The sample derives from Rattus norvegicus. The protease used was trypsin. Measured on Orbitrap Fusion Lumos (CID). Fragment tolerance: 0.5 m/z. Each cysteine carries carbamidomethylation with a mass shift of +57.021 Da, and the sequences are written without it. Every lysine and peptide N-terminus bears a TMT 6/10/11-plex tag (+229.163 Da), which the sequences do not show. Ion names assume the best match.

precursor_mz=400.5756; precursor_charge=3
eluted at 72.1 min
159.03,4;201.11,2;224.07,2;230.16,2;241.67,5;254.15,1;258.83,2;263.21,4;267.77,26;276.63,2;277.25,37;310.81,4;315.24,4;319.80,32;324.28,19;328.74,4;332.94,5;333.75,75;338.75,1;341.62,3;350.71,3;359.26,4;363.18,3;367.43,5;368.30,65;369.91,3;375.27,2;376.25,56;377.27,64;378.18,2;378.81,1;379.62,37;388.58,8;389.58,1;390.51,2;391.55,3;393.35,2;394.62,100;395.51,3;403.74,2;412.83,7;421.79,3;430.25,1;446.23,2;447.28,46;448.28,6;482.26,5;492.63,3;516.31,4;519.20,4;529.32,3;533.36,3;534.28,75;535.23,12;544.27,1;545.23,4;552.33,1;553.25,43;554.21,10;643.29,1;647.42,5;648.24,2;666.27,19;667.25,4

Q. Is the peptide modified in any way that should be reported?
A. No modifications to list.

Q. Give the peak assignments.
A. 376.25: y(1); 447.28: y(2); 534.28: y(3); 267.77: y(3)(2+); 647.42: y(4); 324.28: y(4)(2+); 482.26: b(2); 553.25: b(3); 277.25: b(3)(2+); 666.27: b(4); 333.75: b(4)(2+); 377.27: b(5)(2+); 412.83: b(6)(2+); 359.26: y(1)-NH3; 516.31: y(3)-H2O; 368.30: b(5)-H2O(2+); 394.62: precursor-H2O(3+); 448.28: y(2) iso1; 554.21: b(3) iso1; 648.24: y(4) iso1; 667.25: b(4) iso1

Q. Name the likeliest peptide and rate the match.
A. HDALSAK
Confidence: 0.99

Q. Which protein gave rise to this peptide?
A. Fumarate hydratase, mitochondrial (Fh, P14408), residues 212 to 218.